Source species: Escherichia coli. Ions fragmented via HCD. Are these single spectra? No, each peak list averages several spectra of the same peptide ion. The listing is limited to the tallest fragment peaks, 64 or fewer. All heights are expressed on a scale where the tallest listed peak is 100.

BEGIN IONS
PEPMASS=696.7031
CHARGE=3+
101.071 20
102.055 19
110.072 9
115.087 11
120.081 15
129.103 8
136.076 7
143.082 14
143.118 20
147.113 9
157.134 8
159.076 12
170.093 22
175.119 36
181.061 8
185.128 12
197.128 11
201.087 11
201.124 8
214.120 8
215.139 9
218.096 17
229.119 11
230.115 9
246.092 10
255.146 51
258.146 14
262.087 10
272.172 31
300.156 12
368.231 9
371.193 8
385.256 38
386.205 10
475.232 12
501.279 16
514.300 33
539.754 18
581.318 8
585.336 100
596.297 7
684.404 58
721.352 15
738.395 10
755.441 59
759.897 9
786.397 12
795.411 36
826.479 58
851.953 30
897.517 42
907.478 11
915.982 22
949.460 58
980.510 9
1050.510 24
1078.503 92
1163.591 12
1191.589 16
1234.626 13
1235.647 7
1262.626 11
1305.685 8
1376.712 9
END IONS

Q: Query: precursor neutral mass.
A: 2087.087 Da, found by subtracting 1.00728 from the m/z and multiplying the difference by 3.

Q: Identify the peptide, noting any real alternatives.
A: SGIQLAELDELAAAVAELPR + a sodium ion in place of a proton (+21.982 Da) (site open) [99%]

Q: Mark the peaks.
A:
* 101.071 = Q immonium
* 102.055 = E immonium
* 115.087 = AA-CO internal
* 143.082 = AA internal
* 157.134 = LA-CO internal
* 175.119 = y1+
* 185.128 = LA internal
* 201.087 = AE internal
* 214.120 = AAA internal
* 255.146 = y2-NH3+
* 258.146 = b3+
* 272.172 = y2+
* 300.156 = VAE internal
* 368.231 = y3-NH3+
* 371.193 = AVAE internal
* 385.256 = y3+
* 386.205 = b4+
* 514.300 = y4+
* 585.336 = y5+
* 684.404 = y6+
* 755.441 = y7+
* 759.897 = y14++
* 795.411 = y15++
* 826.479 = y8+
* 851.953 = y16++
* 897.517 = y9+
* 907.478 = y17-NH3++
* 915.982 = y17++
* 949.460 = b9+
* 1050.510 = a10+
* 1078.503 = b10+
* 1163.591 = a11+
* 1191.589 = b11+
* 1234.626 = a12+
* 1235.647 = a12+ iso1
* 1262.626 = b12+